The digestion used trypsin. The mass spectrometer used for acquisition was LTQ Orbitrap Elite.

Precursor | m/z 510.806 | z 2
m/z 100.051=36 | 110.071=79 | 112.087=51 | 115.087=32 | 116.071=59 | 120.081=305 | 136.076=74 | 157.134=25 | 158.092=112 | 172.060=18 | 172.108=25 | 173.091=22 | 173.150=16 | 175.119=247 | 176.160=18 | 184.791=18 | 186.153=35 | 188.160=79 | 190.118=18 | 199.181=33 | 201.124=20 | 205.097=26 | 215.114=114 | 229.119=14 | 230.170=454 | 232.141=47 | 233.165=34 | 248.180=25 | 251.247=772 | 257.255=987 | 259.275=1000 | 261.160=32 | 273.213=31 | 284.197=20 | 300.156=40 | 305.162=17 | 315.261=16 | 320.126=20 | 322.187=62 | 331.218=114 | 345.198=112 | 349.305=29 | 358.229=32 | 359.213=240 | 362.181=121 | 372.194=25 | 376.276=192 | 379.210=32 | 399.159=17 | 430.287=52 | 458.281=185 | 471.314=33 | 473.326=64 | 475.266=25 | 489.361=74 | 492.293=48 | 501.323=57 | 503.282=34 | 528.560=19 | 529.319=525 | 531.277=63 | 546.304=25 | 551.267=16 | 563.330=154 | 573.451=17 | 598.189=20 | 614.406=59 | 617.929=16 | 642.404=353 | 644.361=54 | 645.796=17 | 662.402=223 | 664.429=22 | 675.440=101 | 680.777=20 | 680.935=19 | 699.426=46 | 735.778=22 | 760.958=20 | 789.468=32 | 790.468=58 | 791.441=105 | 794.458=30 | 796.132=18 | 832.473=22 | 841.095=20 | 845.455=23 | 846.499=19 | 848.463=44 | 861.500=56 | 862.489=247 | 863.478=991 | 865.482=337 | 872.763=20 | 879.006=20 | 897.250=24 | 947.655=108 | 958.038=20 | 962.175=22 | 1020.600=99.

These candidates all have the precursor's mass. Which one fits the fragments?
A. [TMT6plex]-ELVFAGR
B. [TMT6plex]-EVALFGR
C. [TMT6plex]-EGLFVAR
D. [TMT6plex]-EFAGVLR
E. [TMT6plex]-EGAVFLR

Option B.

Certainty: 99%
Labelled peaks: 175.12 y1 | 232.14 y2 | 379.21 y3 | 492.29 y4 | 563.33 y5 | 662.40 y6 | 359.21 b1 | 458.28 b2 | 529.32 b3 | 642.40 b4 | 789.47 b5 | 846.50 b6 | 158.09 y1-17 | 215.11 y2-17 | 362.18 y3-17 | 475.27 y4-17 | 546.30 y5-17 | 331.22 a1 | 430.29 a2 | 501.32 a3 | 614.41 a4 | 1020.60 precursor | 284.20 internal-VAL | 112.09 immonium R-17 | 120.08 immonium F | 230.17 tag ion